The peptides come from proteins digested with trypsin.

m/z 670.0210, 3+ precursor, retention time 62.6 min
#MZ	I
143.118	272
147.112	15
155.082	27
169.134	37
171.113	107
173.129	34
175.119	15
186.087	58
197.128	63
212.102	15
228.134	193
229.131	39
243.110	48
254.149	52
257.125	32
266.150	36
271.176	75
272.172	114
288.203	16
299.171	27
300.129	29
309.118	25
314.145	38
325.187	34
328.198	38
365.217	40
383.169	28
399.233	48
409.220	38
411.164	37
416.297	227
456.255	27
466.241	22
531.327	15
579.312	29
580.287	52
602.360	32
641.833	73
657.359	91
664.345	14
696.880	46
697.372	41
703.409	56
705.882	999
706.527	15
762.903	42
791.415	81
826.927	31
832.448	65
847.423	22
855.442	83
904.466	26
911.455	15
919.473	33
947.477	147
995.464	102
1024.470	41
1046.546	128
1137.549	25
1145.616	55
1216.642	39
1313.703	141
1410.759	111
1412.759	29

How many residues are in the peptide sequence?
The peptide has 21 residues.

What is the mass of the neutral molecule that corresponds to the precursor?
Taking the proton mass 1.00728 off the m/z and then multiplying by 3 gives 2007.041 Da.

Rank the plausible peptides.
GIGAGAGNPPAVVDETADIRK
Assignment confidence: confident, 99%
Alternatives: none found

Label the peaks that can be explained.
mz,ion
143.118,a2
147.112,y1
171.113,b2
186.087,int(GAG)
212.102,int(NP)
228.134,b3
243.110,int(AGN)
257.125,int(GAGA)
266.150,int(PPA)
271.176,a4
299.171,b4
300.129,int(GAGN)
365.217,int(PPAV)
409.220,b6-H2O
416.297,y3
456.255,int(ADIR)
466.241,b7-H2O
531.327,y4
579.312,int(PPAVVD)
580.287,b8-H2O
602.360,y5
657.359,y12^2+
664.345,precursor-NH3^3+
696.880,y13-H2O^2+
697.372,y13-NH3^2+
703.409,y6
705.882,y13^2+
762.903,y14^2+
791.415,y15^2+
826.927,y16^2+
832.448,y7
855.442,y17^2+
919.473,y19^2+
947.477,y8
1046.546,y9
1145.616,y10
1216.642,y11
1313.703,y12
1410.759,y13

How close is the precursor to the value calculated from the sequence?
With a calculated m/z of 670.0201, the error comes to +1.3 ppm.

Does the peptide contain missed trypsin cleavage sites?
The enzyme failed to cut after R20, giving a count of 1.